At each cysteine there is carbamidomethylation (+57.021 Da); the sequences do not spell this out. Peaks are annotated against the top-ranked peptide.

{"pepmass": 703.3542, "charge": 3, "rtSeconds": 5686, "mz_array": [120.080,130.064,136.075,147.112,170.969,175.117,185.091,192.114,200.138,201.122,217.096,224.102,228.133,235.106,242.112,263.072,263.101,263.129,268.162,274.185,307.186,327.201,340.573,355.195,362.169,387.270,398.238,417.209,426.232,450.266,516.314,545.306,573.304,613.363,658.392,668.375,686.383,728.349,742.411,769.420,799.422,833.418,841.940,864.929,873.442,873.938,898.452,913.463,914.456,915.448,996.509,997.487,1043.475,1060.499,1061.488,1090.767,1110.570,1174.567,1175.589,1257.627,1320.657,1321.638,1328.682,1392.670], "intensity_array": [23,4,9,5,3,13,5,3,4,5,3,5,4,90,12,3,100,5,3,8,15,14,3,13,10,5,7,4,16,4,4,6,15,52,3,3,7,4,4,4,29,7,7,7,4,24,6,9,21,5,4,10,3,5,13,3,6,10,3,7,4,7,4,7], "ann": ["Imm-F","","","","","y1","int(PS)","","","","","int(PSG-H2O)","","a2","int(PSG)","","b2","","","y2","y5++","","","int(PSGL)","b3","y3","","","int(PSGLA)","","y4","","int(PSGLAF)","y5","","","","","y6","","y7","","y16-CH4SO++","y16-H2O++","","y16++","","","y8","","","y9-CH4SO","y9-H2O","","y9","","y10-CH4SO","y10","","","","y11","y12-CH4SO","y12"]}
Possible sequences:
1. DFVPSGLAFLM(ox)N(deam)GEPEIVR [0.99]
Chemical formula: C95H146N22O30S; Calculated monoisotopic mass: 2107.0296 Da; Matched intensity: 76%; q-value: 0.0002; Taxon: Marchantia polymorpha; Measured neutral mass: 2107.041 Da; Residues the ladder does not order: D1-F2, P4-L7

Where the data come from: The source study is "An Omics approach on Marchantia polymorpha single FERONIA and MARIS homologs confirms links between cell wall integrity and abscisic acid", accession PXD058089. The material is from Marchantia polymorpha. Sample conditions: run type: fraction series; material: thallus with rhizoids; pooled conditions: Tak-1, Tak-2, Mpfer-1, Mpmri-1; extract: strong cation exchange fractionation; fraction: SCX fraction 5. Digest: trypsin. Tandem mass spectra were obtained on Q Exactive Plus by means of HCD fragmentation.